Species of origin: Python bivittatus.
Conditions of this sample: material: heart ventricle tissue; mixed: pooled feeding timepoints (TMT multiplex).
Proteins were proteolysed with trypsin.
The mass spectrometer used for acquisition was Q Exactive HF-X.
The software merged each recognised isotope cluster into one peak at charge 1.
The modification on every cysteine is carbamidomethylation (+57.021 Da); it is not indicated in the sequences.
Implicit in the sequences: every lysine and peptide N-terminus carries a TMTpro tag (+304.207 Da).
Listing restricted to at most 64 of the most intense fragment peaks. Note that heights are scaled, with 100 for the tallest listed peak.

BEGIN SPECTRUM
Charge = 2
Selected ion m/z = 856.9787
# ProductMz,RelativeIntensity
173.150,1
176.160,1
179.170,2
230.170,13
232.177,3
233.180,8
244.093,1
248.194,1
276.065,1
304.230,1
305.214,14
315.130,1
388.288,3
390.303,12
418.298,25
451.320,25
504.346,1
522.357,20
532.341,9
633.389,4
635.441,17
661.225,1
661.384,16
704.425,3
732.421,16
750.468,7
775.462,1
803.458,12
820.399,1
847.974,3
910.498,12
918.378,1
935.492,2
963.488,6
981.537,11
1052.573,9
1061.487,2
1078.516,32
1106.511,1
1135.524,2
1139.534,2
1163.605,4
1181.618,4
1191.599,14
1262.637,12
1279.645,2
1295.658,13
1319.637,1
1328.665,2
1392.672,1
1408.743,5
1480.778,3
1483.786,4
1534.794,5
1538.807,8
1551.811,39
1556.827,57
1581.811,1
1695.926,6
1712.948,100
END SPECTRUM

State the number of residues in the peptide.
10 amino acid residues.

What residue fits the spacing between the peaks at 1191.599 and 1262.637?
A difference of 71.038 is observed; it matches alanine (A), residue mass 71.037.

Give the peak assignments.
451.320 [y1+] | 522.357 [y2+] | 635.441 [y3+] | 750.468 [y4+] | 910.498 [y5+] | 981.537 [y6+] | 1052.573 [y7+] | 1181.618 [y8+] | 1295.658 [y9+] | 418.298 [b1+] | 532.341 [b2+] | 661.384 [b3+] | 732.421 [b4+] | 803.458 [b5+] | 963.488 [b6+] | 1078.516 [b7+] | 1191.599 [b8+] | 1262.637 [b9+] | 1163.605 [y8-H2O+] | 1061.487 [b7-NH3+] | 390.303 [a1+] | 504.346 [a2+] | 633.389 [a3+] | 704.425 [a4+] | 775.462 [a5+] | 935.492 [a6+] | 847.974 [prec-H2O++] | 1712.948 [prec+] | 244.093 [NE internal] | 276.065 [CD internal] | 315.130 [NEA internal] | 305.214 [whole tag]

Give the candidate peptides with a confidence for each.
INEAACDIAK
Posterior probability: 99%

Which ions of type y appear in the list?
y1, y2, y3, y4, y5, y6, y7, y8 and y9.

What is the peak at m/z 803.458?
The signal at m/z 803.458 is annotated b5+: the first 5 residues (INEAA), charge 1+.

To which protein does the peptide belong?
Betaine--homocysteine S-methyltransferase 1 (LOC103049200, A0A9F2R9G4), residues 100 to 109.